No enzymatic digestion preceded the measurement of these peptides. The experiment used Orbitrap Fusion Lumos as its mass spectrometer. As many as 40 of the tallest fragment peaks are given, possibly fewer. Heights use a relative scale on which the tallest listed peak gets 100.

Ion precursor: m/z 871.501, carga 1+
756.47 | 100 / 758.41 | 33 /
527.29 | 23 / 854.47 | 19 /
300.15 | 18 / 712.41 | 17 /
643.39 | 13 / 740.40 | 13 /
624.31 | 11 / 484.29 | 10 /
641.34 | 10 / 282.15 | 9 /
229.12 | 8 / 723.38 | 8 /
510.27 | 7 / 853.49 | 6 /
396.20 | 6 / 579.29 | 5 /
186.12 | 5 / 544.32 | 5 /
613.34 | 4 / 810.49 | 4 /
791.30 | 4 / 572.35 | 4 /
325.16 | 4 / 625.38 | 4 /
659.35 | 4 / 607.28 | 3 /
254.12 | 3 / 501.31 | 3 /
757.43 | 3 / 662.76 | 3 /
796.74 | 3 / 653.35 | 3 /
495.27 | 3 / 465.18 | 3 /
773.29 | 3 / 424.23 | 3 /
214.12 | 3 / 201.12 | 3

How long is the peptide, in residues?
Its length is 8 residues.

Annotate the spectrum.
756.47,y7
527.29,b5
854.47,prec-NH3
300.15,b3
712.41,a7
643.39,y6
740.40,b7
624.31,b6-NH3
484.29,y4-NH3
641.34,b6
229.12,b2
723.38,b7-NH3
510.27,b5-NH3
853.49,prec-H2O
186.12,internal NV-CO
613.34,a6
572.35,y5
501.31,y4
214.12,internal NV
201.12,a2

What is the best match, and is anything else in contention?
DLAARNVL
Est. probability: 0.90
Alternatives: DIAARNVL, 0.10